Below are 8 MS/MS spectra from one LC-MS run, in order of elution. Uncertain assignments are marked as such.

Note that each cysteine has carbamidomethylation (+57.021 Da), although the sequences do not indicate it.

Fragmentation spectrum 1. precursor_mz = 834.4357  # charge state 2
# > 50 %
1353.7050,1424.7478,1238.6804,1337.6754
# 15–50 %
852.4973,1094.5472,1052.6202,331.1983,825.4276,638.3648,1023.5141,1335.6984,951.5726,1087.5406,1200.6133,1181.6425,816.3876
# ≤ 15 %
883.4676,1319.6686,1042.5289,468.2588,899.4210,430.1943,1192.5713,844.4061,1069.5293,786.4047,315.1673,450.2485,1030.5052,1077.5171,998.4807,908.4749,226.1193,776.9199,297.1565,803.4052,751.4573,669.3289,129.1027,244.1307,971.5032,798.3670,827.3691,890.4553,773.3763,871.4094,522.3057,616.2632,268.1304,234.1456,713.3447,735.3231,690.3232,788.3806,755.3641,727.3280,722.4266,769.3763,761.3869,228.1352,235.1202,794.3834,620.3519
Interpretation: DKAN(deam)GETVTIGIHPSK (confidence 0.99)
Elemental formula: C71H118N20O26 | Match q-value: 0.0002 | From protein: 60S ribosomal protein L26, putative (BN1205_003390, B6KH63) | Protein positions: 87-102
Peaks accounted for: 129.1027 (y1-H2O), 226.1193 (b2-H2O), 234.1456 (y2), 235.1202 (internal HP), 244.1307 (b2), 297.1565 (b3-H2O), 315.1673 (b3), 331.1983 (y3), 430.1943 (b4), 450.2485 (y4-H2O), 468.2588 (y4), 616.2632 (b6), 620.3519 (y6-H2O), 638.3648 (y6), 751.4573 (y7), 761.3869 (b15^2), 776.9199 (y15^2), 788.3806 (a8), 798.3670 (b8-H2O), 816.3876 (b8), 825.4276 (precursor-H2O^2), 852.4973 (y8), 899.4210 (b9-H2O), 951.5726 (y9), 1030.5052 (b10), 1052.6202 (y10), 1069.5293 (b11-H2O), 1087.5406 (b11), 1181.6425 (y11), 1200.6133 (b12), 1238.6804 (y12), 1319.6686 (b13-H2O), 1335.6984 (y13-H2O), 1337.6754 (b13), 1353.7050 (y13), 1424.7478 (y14)

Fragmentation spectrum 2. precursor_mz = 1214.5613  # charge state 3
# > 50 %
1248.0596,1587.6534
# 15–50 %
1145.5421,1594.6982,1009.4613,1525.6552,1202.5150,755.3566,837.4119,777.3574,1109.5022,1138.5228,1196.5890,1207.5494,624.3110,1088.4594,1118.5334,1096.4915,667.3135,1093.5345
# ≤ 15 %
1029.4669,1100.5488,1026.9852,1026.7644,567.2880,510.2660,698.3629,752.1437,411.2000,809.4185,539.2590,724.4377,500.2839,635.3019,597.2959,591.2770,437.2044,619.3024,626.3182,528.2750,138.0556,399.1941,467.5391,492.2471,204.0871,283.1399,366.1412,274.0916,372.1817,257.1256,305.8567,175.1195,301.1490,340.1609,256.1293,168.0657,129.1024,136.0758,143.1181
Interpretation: GLGSGGVSTGDSGLPGQQQQGLAGGAAEGGWM(ox)MGPAHDK selected as M+2 (confidence 0.70) / GLGSGGVSTGDSGLPGQQQQGLAGGAAEGGW(ox)MMGPAHDK selected as M+2 (confidence 0.10) / GLGSGGVSTGDSGLPGQQQQGLAGGAAEGGWMM(ox)GPAHDK selected as M+2 (confidence 0.10)
The doubt is over which residue is modified.
From protein: WD domain, G-beta repeat-containing protein (BN1205_095510, A0A125YVF2) | Protein positions: 413-451
Peaks accounted for, assuming the first: 129.1024 (y1-H2O), 143.1181 (a2), 257.1256 (internal QQ), 283.1399 (internal PGQ), 301.1490 (internal SGGV), 372.1817 (b5), 399.1941 (y3), 411.2000 (b6-H2O), 500.2839 (a7), 510.2660 (b7-H2O), 528.2750 (b7), 539.2590 (internal PGQQQ), 567.2880 (y5), 597.2959 (b8-H2O), 624.3110 (y6), 667.3135 (internal PGQQQQ), 755.3566 (y7), 1088.4594 (y9), 1145.5421 (b14), 1202.5150 (y11), 1248.0596 (y25^2), 1587.6534 (y16), 1594.6982 (y17-CH4SO)

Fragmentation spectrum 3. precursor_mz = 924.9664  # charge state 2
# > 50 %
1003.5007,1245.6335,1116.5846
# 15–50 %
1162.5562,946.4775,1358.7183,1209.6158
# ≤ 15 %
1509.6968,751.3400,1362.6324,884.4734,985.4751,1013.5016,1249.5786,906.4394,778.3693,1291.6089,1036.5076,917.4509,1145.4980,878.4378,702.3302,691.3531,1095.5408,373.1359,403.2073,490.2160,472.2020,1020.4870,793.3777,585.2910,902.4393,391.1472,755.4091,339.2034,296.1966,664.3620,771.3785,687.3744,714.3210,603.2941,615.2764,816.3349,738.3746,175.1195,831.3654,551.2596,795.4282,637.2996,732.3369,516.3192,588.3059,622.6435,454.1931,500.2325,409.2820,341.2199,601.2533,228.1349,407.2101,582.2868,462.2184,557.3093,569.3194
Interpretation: SSDTVLEIGPGTGNLTMR selected as M+1 (confidence 0.99)
Elemental formula: C76H130N22O29S | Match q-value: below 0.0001 | From protein: rRNA adenine N(6)-methyltransferase (BN1205_003690, B6KH44) | Protein positions: 196-213
Peaks accounted for: 175.1195 (y1), 228.1349 (internal NL), 373.1359 (b4-H2O), 391.1472 (b4), 407.2101 (y3), 462.2184 (a5), 472.2020 (b5-H2O), 490.2160 (b5), 585.2910 (b6-H2O), 603.2941 (b6), 691.3531 (y6), 714.3210 (b7-H2O), 732.3369 (b7), 902.4393 (b9), 946.4775 (y9), 985.4751 (y10-H2O), 1003.5007 (y10), 1116.5846 (y11), 1245.6335 (y12), 1358.7183 (y13)

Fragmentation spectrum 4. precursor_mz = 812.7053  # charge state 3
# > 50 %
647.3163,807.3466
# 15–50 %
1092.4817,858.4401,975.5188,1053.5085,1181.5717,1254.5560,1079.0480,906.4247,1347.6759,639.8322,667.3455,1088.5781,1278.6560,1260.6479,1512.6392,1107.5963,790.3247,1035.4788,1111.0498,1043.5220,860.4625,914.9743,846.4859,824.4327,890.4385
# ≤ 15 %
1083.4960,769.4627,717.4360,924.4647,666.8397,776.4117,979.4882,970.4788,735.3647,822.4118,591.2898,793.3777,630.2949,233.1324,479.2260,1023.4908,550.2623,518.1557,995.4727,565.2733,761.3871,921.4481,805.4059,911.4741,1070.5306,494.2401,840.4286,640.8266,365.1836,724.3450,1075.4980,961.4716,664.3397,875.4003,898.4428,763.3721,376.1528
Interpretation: M(ox)LDALQHVEQYGEVCPANW(diox)K (confidence 0.90)
Elemental formula: C105H158N28O35S2 | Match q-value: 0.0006 | From protein: Peroxiredoxin (BN1205_006520, A0A0F7V741) | Protein positions: 157-176
Peaks accounted for: 233.1324 (a2), 365.1836 (y2), 376.1528 (b3), 479.2260 (y3), 494.2401 (internal QHVE), 550.2623 (y4), 591.2898 (b10^2), 630.2949 (y5-NH3), 647.3163 (y5), 790.3247 (y6-NH3), 807.3466 (y6), 860.4625 (b8-CH4SO), 906.4247 (y7), 924.4647 (b8), 995.4727 (y16^2), 1035.4788 (b9-H2O), 1053.5085 (b9), 1092.4817 (y9), 1181.5717 (b10), 1512.6392 (y12)

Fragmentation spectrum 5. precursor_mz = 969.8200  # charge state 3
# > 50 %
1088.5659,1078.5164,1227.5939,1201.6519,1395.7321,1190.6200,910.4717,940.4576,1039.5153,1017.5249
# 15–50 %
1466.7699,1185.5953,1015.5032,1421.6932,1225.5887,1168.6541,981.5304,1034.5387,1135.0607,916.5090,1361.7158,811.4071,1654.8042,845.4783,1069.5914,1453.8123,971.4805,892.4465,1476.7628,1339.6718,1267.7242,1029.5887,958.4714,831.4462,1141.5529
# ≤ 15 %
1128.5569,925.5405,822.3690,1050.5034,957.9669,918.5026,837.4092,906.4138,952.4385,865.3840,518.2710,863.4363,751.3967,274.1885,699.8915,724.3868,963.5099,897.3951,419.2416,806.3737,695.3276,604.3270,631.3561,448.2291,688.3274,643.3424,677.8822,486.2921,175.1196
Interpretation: GANPLGGALGNAMGAGMAGHLAGDTLLGAGASR selected as M+1 (confidence 0.85) / something unlisted (confidence 0.15)
Elemental formula: C120H200N40O40S2 | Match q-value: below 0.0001 | From protein: AP2 domain transcription factor AP2X-7 (BN1205_031045, V4ZAZ4) | Protein positions: 1220-1252
Peaks accounted for: 175.1196 (y1), 518.2710 (y6), 631.3561 (y7), 751.3967 (b9), 845.4783 (y9), 863.4363 (y19^2), 1017.5249 (y11), 1078.5164 (y24^2), 1088.5659 (y12), 1135.0607 (y25^2), 1201.6519 (y13), 1227.5939 (y28^2), 1395.7321 (y15), 1466.7699 (y16), 1654.8042 (y18)

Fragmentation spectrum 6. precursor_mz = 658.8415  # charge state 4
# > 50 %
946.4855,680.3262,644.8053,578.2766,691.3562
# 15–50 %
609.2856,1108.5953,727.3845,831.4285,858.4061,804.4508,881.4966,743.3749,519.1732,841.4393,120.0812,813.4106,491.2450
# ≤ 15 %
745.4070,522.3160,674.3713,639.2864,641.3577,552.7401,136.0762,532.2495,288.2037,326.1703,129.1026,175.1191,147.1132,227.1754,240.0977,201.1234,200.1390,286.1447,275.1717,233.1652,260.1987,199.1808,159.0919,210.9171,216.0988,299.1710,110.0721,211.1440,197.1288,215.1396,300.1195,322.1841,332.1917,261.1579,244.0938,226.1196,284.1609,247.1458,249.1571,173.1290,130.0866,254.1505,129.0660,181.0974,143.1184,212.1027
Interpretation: NN(deam)FPHLHENLAALNELLISSEGAK (confidence 0.50) / N(deam)NFPHLHENLAALNELLISSEGAK (confidence 0.20) / NNFPHLHEN(deam)LAALNELLISSEGAK (confidence 0.15) / something unlisted (confidence 0.15)
The doubt is over which residue is modified.
Peaks accounted for, assuming the first: 110.0721 (H immonium), 120.0812 (F immonium), 129.0660 (internal GA), 129.1026 (y1-H2O), 130.0866 (y1-NH3), 147.1132 (y1), 199.1808 (internal LL-CO), 200.1390 (y2-H2O), 201.1234 (y2-NH3), 216.0988 (internal EN-CO), 227.1754 (internal LL), 244.0938 (internal EN), 275.1717 (y3), 299.1710 (internal NLA), 491.2450 (y5), 552.7401 (b9^2), 578.2766 (y6), 609.2856 (b10^2), 644.8053 (b11^2), 680.3262 (b12^2), 691.3562 (y7), 804.4508 (y8), 858.4061 (b15^2), 946.4855 (y18-NH3^2)

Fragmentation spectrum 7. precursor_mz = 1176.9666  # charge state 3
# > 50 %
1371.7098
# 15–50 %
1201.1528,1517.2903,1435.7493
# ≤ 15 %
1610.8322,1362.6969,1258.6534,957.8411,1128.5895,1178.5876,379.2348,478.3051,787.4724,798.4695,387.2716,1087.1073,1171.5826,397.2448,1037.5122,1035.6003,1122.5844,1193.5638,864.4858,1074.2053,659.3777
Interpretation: PLVSVYKPEDGTASGTSLMPSVFLSPLRPDLVR (confidence 0.90)
Elemental formula: C159H258N40O48S | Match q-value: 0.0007
Peaks accounted for: 379.2348 (b4-H2O), 387.2716 (y3), 397.2448 (b4), 478.3051 (b5-H2O), 659.3777 (b6), 787.4724 (b7), 798.4695 (y14^2), 1035.6003 (y9-NH3), 1128.5895 (b10), 1201.1528 (y23^2), 1258.6534 (y24^2), 1362.6969 (y26-H2O^2), 1371.7098 (y26^2), 1435.7493 (y27^2), 1517.2903 (y28^2)

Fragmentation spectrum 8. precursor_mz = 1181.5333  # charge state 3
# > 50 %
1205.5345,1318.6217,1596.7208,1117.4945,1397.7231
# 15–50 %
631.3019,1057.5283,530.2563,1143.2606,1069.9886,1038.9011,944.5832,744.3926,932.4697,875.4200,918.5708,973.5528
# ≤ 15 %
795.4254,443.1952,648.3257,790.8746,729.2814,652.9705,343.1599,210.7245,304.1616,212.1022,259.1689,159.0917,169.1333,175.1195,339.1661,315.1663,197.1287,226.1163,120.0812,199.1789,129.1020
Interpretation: LMSPYWDSHMSIPVM(ox)DWMLSNEMITPEER selected as M+1 (confidence 0.30) / LMSPYWDSHM(ox)SIPVMDWMLSNEMITPEER selected as M+1 (confidence 0.20) / LMSPYWDSHMSIPVMDWM(ox)LSNEMITPEER selected as M+1 (confidence 0.15) / LM(ox)SPYWDSHMSIPVMDWMLSNEMITPEER selected as M+1 (confidence 0.15) / something unlisted (confidence 0.20)
The doubt is over which residue is modified.
From protein: Eukaryotic translation initiation factor 3 subunit E (BN1205_020770, B6KDN0) | Protein positions: 23-51
Peaks accounted for, assuming the first: 159.0917 (W immonium), 169.1333 (internal PV-CO), 175.1195 (y1), 197.1287 (internal PV), 304.1616 (y2), 315.1663 (internal LSN), 530.2563 (y4), 631.3019 (y5), 744.3926 (y6), 875.4200 (y7), 1117.4945 (b9), 1205.5345 (y10), 1318.6217 (y11), 1596.7208 (y26-H2O^2)

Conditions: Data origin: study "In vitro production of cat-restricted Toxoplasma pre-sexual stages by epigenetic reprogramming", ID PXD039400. Species in the dataset: Homo sapiens and Toxoplasma gondii RH. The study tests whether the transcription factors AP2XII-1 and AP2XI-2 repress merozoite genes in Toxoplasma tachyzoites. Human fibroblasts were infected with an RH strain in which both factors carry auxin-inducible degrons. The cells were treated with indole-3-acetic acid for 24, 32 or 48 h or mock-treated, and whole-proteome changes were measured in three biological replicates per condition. The enzyme used for digestion was trypsin. Instrument of acquisition: Q Exactive HF.